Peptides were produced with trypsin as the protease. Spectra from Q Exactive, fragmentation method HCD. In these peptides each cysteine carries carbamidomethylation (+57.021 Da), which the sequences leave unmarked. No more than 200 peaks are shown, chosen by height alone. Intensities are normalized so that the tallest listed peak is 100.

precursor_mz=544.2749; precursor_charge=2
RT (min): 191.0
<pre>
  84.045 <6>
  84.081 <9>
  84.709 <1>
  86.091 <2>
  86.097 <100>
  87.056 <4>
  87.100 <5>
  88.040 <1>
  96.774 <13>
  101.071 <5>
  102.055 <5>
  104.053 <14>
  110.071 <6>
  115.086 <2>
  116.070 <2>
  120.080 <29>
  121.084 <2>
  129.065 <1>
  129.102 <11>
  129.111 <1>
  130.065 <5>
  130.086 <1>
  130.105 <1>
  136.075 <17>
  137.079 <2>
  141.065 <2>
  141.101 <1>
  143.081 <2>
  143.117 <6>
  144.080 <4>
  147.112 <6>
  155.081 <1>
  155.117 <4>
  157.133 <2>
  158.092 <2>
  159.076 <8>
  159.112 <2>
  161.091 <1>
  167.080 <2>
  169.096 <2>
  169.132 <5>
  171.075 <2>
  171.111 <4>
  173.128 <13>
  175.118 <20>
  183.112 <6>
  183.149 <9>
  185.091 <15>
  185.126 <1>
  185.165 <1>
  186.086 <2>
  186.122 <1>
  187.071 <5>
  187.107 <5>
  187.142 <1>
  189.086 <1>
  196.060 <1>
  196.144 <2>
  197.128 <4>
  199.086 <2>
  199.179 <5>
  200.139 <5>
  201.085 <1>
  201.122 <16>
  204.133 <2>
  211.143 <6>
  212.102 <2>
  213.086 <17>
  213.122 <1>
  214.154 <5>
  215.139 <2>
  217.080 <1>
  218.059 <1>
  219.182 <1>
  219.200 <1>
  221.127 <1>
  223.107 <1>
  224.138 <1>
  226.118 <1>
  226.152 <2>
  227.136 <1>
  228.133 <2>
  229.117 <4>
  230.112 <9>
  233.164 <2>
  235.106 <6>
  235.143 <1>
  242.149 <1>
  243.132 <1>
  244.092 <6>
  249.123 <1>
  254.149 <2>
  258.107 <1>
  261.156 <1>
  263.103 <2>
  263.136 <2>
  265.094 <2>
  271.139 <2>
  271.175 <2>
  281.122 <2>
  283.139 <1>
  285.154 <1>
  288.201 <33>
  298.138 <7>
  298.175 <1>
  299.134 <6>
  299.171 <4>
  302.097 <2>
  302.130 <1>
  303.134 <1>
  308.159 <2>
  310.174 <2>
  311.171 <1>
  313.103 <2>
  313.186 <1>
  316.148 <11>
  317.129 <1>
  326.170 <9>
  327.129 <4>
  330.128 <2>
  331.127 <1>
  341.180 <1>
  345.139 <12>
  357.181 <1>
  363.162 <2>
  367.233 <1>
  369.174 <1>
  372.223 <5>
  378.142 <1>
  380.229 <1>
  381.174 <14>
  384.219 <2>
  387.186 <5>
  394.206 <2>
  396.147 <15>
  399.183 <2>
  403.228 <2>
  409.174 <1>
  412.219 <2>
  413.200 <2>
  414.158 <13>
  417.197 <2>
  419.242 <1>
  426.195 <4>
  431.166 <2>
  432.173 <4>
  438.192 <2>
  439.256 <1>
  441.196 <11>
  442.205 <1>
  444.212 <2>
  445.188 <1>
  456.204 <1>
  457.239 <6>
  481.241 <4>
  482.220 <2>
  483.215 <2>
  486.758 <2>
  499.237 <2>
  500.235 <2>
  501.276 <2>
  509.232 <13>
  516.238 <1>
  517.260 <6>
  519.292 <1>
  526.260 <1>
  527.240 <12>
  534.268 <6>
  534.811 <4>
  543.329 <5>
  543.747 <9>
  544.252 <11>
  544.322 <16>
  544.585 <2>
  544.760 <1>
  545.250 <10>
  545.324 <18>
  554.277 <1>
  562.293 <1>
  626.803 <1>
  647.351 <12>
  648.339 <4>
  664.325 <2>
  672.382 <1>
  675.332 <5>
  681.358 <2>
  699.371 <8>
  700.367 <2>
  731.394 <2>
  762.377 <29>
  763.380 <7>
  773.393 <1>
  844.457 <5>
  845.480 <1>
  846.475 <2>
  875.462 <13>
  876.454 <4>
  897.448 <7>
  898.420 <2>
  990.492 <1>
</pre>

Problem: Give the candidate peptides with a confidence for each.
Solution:
1) DPLDLMDIR - secure, 99%

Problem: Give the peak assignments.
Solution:
86.097,L/I immonium
87.100,L/I immonium isotope
88.040,a1
104.053,M immonium
158.092,y1-NH3
175.118,y1
185.091,a2
213.086,b2
271.175,y2-NH3
288.201,y2
298.175,a3
308.159,b3-H2O
326.170,b3
403.228,y3
413.200,a4
439.256,int. PLDL
441.196,b4
486.758,y8 2+
534.268,y4
554.277,b5
647.351,y5
762.377,y6
763.380,y6 isotope
875.462,y7

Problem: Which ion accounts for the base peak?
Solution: The peak at m/z 86.097 belongs to L/I immonium, i.e. the immonium ion of leucine or isoleucine.

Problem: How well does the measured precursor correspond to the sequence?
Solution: m/z (calc) = 544.2762; error = -2.5 ppm.

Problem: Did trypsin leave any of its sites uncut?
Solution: Missed sites: 0.